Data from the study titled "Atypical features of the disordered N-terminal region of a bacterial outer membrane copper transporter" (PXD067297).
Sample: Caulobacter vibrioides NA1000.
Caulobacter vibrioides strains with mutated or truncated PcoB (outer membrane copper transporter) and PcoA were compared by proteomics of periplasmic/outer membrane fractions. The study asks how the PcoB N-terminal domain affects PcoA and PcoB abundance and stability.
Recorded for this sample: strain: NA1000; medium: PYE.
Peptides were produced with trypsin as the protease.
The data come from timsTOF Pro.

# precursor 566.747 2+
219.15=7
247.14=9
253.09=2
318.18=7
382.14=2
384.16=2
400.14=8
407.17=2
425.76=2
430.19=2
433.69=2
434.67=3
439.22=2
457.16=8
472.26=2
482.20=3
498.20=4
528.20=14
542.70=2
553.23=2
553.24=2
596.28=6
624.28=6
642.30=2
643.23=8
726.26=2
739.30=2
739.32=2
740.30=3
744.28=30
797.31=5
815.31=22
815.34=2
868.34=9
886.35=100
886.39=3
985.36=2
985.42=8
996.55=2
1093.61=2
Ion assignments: {"400.14": "y3+", "457.16": "y4+", "528.20": "y5+", "643.23": "y6+", "744.28": "y7+", "815.31": "y8+", "886.35": "y9+", "247.14": "b2+", "318.18": "b3+", "985.42": "b10+", "382.14": "y3-H2O+", "726.26": "y7-H2O+", "797.31": "y8-H2O+", "868.34": "y9-H2O+", "434.67": "y9-H2O++", "472.26": "b5-H2O+", "219.15": "a2+", "253.09": "int. HD"}
Putative peptide: FVAATDAGHDE (confident, 99%)
Modified residues: none; Bond coverage: 8 of 10; Organism: Caulobacter vibrioides; Measured neutral mass: 1131.479 Da; Cleavage: one end was not made by the enzyme